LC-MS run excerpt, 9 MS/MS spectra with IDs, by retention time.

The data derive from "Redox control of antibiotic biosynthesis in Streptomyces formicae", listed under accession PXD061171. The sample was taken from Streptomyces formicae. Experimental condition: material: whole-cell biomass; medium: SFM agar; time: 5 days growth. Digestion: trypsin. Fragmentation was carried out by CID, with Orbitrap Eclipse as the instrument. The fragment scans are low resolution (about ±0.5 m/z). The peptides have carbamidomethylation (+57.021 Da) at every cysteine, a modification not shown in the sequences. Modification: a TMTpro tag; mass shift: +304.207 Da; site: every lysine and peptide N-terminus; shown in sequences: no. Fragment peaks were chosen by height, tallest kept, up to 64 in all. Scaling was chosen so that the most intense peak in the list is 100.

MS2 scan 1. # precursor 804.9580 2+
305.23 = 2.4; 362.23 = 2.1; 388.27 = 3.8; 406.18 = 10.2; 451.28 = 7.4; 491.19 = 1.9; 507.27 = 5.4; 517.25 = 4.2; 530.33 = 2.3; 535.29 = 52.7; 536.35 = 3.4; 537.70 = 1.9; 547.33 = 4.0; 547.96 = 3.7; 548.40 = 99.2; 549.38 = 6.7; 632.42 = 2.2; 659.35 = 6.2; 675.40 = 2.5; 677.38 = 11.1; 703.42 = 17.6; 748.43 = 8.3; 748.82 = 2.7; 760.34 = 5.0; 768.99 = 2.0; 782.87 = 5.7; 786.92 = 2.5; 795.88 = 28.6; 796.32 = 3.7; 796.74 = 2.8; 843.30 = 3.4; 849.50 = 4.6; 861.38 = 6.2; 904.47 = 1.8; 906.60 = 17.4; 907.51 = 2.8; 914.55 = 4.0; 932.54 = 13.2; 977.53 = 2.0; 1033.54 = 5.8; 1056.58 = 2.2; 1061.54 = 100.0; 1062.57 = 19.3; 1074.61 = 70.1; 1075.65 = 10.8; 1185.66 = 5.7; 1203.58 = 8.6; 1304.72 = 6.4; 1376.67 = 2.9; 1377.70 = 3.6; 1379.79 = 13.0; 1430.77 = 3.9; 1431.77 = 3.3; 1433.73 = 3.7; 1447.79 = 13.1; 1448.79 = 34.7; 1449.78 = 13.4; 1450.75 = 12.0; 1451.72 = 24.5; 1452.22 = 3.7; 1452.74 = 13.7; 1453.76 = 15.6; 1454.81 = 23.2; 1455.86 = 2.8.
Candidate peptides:
1. TEPAGTAEPK, confident
Annotation:
b8	1061.54
y2	548.40
y8	1074.61
b2	535.29
prec-H2O++	795.88
b8 13C	1062.57
b4	703.42
y6	906.60
b7	932.54
y3	677.38
y8 13C	1075.65
b1	406.18
y9	1203.58
y4	748.43
y1	451.28
y2 13C	549.38
b6	861.38
y3-H2O	659.35
a8	1033.54
y9-H2O	1185.66
a2	507.27
b5	760.34
y5	849.50
b2-H2O	517.25
b7-H2O	914.55
b2 13C	536.35
y6 13C	907.51
a4	675.40
y2-H2O	530.33
b3	632.42
y8-H2O	1056.58
y7	977.53
a7	904.47

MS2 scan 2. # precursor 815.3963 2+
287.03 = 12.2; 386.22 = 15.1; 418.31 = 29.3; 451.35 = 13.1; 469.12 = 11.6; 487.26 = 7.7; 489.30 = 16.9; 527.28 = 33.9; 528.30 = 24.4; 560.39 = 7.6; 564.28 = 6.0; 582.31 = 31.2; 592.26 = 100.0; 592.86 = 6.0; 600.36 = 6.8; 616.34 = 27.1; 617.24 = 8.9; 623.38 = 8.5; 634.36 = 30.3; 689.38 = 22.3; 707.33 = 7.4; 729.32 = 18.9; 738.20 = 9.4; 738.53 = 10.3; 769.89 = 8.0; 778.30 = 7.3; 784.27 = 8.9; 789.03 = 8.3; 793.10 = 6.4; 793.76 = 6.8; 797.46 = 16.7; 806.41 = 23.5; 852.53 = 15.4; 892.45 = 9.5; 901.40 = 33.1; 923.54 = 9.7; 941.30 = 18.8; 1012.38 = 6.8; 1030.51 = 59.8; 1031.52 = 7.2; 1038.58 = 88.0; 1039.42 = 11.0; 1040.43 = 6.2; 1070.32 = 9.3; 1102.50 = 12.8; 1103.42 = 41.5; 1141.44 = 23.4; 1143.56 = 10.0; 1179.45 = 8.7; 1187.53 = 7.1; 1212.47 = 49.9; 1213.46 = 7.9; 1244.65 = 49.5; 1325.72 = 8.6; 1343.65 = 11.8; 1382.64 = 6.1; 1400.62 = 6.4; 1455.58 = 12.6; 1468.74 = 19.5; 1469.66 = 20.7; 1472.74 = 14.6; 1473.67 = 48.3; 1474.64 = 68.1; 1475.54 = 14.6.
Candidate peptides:
1. LAAEYADGCAER, confident
Annotation:
y5	592.26
b7	1038.58
y11	1212.47
b1	418.31
prec-H2O++	806.41
y10	1141.44
b4	689.38
y8	941.30
b2	489.30
b5	852.53
b11	1455.58
y2-NH3	287.03
b7 13C	1039.42
b6	923.54
y9	1070.32
y11 13C	1213.46
b3	560.39
y6	707.33
y7	778.30

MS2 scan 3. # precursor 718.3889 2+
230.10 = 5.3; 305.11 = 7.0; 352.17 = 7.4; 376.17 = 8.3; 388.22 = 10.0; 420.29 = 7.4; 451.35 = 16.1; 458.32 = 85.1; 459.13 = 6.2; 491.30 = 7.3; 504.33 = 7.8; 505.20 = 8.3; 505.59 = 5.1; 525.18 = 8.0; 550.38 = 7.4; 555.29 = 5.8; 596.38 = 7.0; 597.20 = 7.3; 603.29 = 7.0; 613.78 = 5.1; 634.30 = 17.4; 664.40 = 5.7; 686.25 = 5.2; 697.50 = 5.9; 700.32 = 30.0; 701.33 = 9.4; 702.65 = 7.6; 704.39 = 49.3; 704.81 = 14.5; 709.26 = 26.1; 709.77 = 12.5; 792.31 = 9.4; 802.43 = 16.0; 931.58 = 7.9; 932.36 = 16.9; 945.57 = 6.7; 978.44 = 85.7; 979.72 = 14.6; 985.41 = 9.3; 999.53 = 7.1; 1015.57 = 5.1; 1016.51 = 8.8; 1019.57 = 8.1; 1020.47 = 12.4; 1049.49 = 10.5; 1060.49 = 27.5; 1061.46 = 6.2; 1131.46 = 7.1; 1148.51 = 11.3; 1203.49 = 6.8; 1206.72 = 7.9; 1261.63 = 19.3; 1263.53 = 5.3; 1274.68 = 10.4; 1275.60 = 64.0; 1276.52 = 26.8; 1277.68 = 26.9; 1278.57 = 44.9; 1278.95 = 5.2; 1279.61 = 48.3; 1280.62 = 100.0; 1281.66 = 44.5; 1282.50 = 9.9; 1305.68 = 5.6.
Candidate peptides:
1. AEESAADAVLR, confident
Annotation:
b7	978.44
y4	458.32
y10	1060.49
prec-H2O++	709.26
b10	1261.63
b3	634.30
y8	802.43
b9	1148.51
b8	1049.49
b5	792.31
b2	505.20
b1	376.17
y9	931.58
y4 13C	459.13
y10 13C	1061.46
y7-H2O	697.50
y5-H2O	555.29

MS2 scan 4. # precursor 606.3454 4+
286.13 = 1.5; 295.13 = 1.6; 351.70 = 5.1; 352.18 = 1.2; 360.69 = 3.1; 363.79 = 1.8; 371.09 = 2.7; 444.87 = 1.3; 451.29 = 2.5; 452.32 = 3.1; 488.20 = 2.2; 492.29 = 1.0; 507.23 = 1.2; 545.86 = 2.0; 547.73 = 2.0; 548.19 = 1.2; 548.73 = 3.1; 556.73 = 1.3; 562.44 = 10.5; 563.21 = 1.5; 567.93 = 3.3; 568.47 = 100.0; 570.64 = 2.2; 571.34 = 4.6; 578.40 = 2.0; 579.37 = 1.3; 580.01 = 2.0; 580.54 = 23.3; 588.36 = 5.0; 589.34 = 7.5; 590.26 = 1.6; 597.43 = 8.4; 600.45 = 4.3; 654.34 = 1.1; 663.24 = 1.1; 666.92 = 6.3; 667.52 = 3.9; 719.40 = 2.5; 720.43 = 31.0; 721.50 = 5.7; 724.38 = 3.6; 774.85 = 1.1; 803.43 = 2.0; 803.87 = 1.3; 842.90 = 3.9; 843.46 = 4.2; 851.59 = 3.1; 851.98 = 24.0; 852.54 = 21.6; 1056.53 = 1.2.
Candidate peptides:
1. NTSLPGTDPFLPKPSSR, fairly confident
Annotation:
y13+++	568.47
b4	720.43
y13++	851.98
y13-H2O+++	562.44
b3-H2O	589.34
y9++	666.92
b4 13C	721.50
b3-H2O 13C	590.26

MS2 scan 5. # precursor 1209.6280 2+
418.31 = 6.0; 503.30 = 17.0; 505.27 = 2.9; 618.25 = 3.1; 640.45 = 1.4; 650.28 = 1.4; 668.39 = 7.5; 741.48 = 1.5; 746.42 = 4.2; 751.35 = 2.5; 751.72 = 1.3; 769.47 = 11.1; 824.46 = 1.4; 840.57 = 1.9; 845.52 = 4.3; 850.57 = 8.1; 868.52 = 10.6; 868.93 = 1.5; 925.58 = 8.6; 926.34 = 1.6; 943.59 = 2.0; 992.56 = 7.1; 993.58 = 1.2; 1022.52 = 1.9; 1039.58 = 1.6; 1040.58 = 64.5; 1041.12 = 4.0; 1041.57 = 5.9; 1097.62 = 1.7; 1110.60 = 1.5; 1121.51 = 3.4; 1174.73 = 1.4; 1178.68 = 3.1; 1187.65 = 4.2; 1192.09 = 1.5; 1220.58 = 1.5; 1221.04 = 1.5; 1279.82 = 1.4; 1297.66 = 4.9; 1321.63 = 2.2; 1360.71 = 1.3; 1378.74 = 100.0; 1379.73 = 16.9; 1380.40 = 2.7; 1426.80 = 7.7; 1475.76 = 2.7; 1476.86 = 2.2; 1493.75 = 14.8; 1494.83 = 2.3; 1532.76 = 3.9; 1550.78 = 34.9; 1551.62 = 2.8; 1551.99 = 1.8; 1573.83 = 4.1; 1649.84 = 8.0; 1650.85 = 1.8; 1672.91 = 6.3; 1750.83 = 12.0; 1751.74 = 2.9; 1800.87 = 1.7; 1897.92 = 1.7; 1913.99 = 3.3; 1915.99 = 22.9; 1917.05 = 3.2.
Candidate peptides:
1. LSYTVGDGTVEFVQDGATVR, confident
Annotation:
y13	1378.74
b7	1040.58
y15	1550.78
b15	1915.99
y5	503.30
y13 13C	1379.73
y14	1493.75
y17	1750.83
b4	769.47
b5	868.52
b6	925.58
b5-H2O	850.57
y16	1649.84
b11	1426.80
b3	668.39
y9	992.56
b13	1672.91
b1	418.31
b10	1297.66
y8	845.52
y7	746.42
b12	1573.83
y15-H2O	1532.76
y10	1121.51
y18	1913.99
b15 13C	1917.05
y6	618.25
y17 13C	1751.74
b2	505.27
y15 13C	1551.62
y14-H2O	1475.76
b4-H2O	751.35
y14 13C	1494.83
y14-H2O 13C	1476.86
y12	1321.63
y16 13C	1650.85
b8	1097.62
a3	640.45
y13-H2O	1360.71
y9 13C	993.58

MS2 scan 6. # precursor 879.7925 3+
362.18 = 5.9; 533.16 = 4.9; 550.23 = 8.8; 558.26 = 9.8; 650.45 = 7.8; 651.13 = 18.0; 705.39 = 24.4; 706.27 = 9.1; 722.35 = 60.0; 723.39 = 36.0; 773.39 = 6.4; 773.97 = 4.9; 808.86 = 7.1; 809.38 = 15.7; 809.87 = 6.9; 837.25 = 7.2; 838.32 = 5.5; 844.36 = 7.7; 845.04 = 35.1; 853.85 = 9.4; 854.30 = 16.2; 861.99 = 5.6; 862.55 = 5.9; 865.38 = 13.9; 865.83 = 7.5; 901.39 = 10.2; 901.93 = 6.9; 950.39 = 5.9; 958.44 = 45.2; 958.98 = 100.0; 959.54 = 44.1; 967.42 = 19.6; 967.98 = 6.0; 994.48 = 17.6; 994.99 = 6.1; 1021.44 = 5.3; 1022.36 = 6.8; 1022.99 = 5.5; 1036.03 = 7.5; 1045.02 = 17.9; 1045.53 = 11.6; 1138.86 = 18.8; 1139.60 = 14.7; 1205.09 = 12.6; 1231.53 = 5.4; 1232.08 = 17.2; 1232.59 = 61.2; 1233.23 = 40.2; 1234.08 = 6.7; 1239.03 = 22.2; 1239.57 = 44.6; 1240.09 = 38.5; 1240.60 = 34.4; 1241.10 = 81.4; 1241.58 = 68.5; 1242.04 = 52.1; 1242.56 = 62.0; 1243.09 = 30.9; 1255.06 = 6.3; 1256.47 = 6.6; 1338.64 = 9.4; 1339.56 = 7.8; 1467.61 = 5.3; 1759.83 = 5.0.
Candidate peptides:
1. GPVFPPRDEVFAALDATPYDR, confident
Annotation:
b15++	958.98
b20++	1232.59
y6	722.35
y11	1239.57
y6 13C	723.39
b4	705.39
y17++	967.42
y20++	1138.86
y5	651.13
b17++	1045.02
b16++	994.48
b12++	809.38
b14++	901.39
b3	558.26
y12	1338.64
b4 13C	706.27
y4	550.23
y12 13C	1339.56
b9++	650.45
b13++	844.36
y7	837.25
b11++	773.39
y8	950.39
b1	362.18
y13	1467.61
y9	1021.44
y4-NH3	533.16

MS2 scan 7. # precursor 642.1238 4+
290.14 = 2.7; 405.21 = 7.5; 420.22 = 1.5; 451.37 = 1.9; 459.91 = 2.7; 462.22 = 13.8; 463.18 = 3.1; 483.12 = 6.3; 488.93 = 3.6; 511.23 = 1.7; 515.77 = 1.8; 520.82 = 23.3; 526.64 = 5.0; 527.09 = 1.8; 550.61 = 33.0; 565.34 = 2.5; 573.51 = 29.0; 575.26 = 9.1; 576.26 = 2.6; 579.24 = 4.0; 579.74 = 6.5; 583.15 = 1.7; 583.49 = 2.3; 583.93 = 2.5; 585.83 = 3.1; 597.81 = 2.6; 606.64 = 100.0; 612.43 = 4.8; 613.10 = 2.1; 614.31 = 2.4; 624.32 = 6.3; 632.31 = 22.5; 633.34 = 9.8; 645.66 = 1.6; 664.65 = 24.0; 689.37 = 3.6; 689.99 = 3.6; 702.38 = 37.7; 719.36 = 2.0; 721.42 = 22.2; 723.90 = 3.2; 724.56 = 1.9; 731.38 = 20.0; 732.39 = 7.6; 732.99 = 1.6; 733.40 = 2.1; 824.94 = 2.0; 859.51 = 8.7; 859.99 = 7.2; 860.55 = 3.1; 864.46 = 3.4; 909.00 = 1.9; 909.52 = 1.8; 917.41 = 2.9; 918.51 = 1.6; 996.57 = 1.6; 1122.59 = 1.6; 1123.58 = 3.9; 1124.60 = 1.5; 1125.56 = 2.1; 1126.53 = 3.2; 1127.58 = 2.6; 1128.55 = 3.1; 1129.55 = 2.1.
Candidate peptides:
1. EKEAVLVSLASVVGIGDDR, confident
Annotation:
y6	632.31
y7	731.38
y4	462.22
y6 13C	633.34
y5	575.26
b11-H2O++	859.51
y7 13C	732.39
y3	405.21
y4 13C	463.18
y9	917.41
y2	290.14
y5 13C	576.26
y6-H2O	614.31
b5++	583.49
y9 13C	918.51

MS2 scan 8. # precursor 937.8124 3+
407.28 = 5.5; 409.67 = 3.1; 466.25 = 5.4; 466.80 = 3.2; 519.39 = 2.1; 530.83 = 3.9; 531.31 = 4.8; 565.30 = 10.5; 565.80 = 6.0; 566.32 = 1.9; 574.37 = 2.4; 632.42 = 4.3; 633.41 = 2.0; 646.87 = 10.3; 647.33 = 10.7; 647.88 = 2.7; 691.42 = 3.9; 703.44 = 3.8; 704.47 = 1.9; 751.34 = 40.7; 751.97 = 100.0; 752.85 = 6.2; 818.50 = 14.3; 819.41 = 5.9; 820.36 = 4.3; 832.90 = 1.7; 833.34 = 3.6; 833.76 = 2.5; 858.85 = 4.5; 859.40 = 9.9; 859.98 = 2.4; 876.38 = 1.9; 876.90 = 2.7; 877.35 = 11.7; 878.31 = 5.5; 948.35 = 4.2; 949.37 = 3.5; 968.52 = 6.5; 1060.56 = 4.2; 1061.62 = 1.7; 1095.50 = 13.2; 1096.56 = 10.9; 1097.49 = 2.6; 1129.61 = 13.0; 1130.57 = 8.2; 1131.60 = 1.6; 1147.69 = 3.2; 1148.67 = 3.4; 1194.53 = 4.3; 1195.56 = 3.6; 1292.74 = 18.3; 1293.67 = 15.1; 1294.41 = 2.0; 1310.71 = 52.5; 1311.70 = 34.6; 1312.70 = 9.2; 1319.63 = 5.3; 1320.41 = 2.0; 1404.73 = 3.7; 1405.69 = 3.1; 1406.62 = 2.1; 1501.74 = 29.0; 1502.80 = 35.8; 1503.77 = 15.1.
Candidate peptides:
1. DVIADLESYPPLVFAGECDQLR, confident
Annotation:
b9	1310.71
y13++	751.34
b9 13C	1311.70
y13	1501.74
b9-H2O	1292.74
b9-H2O 13C	1293.67
b5	818.50
y9	1095.50
b8-H2O	1129.61
y7	877.35
y9 13C	1096.56
y7-H2O or b13++	859.40
b8-H2O 13C	1130.57
b5 13C	819.41
y7 13C	878.31
y4	531.31
b3	632.42
y10	1194.53
b7	1060.56
y8	948.35
y5	691.42
b4	703.44
y12	1404.73
y10 13C	1195.56
b8	1147.69
y12 13C	1405.69
b2	519.39
b3 13C	633.41
b4 13C	704.47
b7 13C	1061.62

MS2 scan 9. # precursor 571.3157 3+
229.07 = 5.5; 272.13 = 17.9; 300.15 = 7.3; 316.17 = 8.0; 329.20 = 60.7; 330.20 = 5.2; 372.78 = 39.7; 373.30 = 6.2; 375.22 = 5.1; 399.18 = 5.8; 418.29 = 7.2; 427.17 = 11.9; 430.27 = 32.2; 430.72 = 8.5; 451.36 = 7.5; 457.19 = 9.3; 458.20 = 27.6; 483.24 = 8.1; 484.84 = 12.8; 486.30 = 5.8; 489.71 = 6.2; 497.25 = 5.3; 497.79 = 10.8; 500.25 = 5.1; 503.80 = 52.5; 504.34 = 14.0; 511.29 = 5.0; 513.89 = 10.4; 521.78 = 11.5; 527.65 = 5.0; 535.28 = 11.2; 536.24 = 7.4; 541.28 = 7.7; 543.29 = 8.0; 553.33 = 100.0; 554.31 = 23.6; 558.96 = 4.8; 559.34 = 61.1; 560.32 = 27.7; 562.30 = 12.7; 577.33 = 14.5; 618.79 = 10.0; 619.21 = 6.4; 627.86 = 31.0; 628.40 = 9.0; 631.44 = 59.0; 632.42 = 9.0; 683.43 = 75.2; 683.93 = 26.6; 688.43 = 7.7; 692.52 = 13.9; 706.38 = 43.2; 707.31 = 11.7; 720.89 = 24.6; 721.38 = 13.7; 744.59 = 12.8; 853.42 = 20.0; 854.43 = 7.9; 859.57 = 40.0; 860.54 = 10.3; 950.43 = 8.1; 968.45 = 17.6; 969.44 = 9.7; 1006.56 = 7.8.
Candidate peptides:
1. ALAALDFFTEGPR, confident
Annotation:
b10-H2O++	683.43
y5	559.34
y3	329.20
b4	631.44
b7++	503.80
y6	706.38
b6	859.57
b5++	372.78
b6++	430.27
b9++	627.86
y4	458.20
b11++	720.89
y7	853.42
y2	272.13
y8	968.45
b10++	692.52
y8++	484.84
b5	744.59
y7++	427.17
y6 13C	707.31
b6 13C	860.54
y8 13C	969.44
b4 13C	632.42
y8-H2O	950.43
y7 13C	854.43
b7	1006.56
y6-H2O	688.43
y7-H2O++	418.29